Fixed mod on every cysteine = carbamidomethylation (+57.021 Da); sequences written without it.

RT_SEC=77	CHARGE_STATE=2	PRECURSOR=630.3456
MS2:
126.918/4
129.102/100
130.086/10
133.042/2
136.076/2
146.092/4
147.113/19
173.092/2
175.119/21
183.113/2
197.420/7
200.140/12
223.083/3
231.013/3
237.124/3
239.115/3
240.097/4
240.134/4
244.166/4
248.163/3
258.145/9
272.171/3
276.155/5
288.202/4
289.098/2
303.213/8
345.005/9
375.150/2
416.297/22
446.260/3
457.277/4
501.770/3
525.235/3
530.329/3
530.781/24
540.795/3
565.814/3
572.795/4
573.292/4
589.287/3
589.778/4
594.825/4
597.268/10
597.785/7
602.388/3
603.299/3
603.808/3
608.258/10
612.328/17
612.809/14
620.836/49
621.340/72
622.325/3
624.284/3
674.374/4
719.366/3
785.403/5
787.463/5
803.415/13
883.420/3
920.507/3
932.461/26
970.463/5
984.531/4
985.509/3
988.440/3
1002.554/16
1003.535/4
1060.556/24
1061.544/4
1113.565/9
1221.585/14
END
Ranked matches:
#1 AKKEEVEAVEK (very high, 99%)
PTMs: none
Monoisotopic mass: 1258.6769 Da
Precursor error: -0.2 ppm
Matched intensity: 51%
Bond coverage: 8 of 10
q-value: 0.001
Protein: Glucosidase 2 subunit beta (PRKCSH, A0A2B4STH5)
Taxon: Stylophora pistillata
Fragment matches: 129.102 = y(1)-18 | 621.340 = prec-18^2 | 932.461 = y(8) | 530.781 = y(9)^2 | 1060.556 = y(9) | 147.113 = y(1) | 803.415 = y(7) | 200.140 = b(2) | 130.086 = y(1)-17 | 258.145 = y(2)-18 | 1113.565 = b(10) | 785.403 = y(7)-18 | 276.155 = y(2) | 984.531 = b(9) | 594.825 = y(10)^2 | 674.374 = y(6) | 457.277 = b(4) | 446.260 = y(4) | 183.113 = b(2)-17

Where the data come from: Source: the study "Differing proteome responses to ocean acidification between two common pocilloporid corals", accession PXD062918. The sample was prepared from Stylophora pistillata. Peptides were produced with trypsin as the protease. These are HCD spectra.